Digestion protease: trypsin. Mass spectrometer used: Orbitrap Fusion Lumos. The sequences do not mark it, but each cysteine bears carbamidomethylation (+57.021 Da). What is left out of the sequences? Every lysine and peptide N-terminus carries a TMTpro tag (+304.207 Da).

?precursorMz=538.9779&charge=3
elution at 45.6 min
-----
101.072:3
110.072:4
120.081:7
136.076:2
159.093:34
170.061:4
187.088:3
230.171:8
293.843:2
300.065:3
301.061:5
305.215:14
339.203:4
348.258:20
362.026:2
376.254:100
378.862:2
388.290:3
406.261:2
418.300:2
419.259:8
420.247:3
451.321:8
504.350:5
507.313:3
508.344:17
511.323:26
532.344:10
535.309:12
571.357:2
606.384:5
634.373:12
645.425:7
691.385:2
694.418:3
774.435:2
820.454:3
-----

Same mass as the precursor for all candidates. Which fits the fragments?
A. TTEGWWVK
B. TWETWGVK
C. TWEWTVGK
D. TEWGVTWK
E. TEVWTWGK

Which one? E, TEVWTWGK. Ion types: b and y; matched: 3 for A, 2 for B, 3 for C, 4 for D and 7 for E.

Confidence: high, 99%
Peak labels:
ion	m/z
immonium W	159.093
whole tag	305.215
y3-NH3++	339.203
b1	406.261
y1	451.321
a2	507.313
y2	508.344
b2	535.309
a3	606.384
b3	634.373
y3	694.418
b4	820.454